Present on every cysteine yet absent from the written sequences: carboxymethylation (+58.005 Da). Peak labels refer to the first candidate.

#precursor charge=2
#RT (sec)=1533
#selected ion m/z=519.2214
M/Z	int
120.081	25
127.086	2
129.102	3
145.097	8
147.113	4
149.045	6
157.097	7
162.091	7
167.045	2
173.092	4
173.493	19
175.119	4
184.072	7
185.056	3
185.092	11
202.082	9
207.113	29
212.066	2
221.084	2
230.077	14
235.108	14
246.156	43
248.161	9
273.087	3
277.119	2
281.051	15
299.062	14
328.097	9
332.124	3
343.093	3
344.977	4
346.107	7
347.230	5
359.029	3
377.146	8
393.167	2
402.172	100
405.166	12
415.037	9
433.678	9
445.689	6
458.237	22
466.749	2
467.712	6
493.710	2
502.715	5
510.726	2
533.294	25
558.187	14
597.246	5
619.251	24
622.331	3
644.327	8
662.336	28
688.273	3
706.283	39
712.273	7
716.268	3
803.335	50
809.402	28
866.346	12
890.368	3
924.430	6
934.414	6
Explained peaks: 175.119 (y1), 246.156 (y2), 458.237 (y4), 619.251 (y5), 706.283 (y6), 803.335 (y7), 402.172 (y7^2), 890.368 (y8), 445.689 (y8^2), 235.108 (b2), 688.273 (y6-H2O), 393.167 (y7-H2O^2), 207.113 (a2), 157.097 (internal SP-CO), 185.092 (internal SP), 328.097 (internal PSC-H2O), 346.107 (internal PSC), 558.187 (internal PSCPD), 120.081 (immonium F)
ID: FSPSCPDAR
Confidence: 99%
Molecular formula: C43H64N12O16S | Precursor error: -0.1 ppm | Explained intensity: 55% | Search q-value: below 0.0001
Probably mixed in: NDFEGEVTK (2+), giving 147.113 (y1), 230.077 (b2), 248.161 (y2), 347.230 (y3), 377.146 (b3), 533.294 (y5), 662.336 (y6), 809.402 (y7), 924.430 (y8)

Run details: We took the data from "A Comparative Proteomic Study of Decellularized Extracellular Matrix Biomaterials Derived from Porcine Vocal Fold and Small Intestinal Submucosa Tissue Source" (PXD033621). In terms of species, the sample is from Sus scrofa. For digestion, trypsin was used. Instrument = Orbitrap Fusion.